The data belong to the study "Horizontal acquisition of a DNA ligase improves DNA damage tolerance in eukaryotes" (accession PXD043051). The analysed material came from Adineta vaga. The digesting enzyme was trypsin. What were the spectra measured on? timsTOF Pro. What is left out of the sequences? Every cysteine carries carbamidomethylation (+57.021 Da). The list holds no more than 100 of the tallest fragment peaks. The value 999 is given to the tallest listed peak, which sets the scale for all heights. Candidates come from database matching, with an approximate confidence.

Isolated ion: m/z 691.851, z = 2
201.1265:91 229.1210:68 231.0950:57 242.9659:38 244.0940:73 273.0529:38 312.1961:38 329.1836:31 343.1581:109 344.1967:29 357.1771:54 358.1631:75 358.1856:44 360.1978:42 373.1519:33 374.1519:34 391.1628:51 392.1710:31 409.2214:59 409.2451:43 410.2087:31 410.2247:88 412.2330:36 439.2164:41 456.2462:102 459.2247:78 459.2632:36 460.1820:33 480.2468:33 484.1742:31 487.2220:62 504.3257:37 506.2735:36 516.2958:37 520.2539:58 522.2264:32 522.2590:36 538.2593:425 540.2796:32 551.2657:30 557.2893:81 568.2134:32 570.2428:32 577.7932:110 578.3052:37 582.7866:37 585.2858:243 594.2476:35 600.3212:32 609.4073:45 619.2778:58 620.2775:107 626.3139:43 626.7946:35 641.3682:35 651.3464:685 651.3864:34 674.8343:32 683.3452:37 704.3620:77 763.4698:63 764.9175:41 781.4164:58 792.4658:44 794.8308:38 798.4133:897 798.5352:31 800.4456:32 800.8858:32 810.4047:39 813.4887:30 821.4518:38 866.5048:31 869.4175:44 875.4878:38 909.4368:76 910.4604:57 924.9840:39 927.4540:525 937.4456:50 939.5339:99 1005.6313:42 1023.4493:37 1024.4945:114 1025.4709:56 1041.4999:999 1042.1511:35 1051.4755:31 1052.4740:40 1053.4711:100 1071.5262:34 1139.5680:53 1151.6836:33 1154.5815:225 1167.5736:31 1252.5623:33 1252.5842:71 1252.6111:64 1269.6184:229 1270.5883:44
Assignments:
409.22,y3
538.26,y4
651.35,y5
798.41,y6
927.45,y7
1041.50,y8
1154.58,y9
577.79,y9(2+)
1269.62,y10
229.12,b2
456.25,b4
585.29,b5
520.25,y4-18
909.44,y7-18
1252.58,y10-17
626.31,y10-18(2+)
626.79,y10-17(2+)
439.22,b4-17
201.13,a2
557.29,a5
683.35,parent-17(2+)
244.09,int(NE)
343.16,int(DIN)
357.18,int(INE)
373.15,int(NEF-18)
391.16,int(NEF)
Best candidate: IDINEFLESFR (99%)
Calculated monoisotopic mass: 1381.6878 Da
Bonds covered: 8 of 10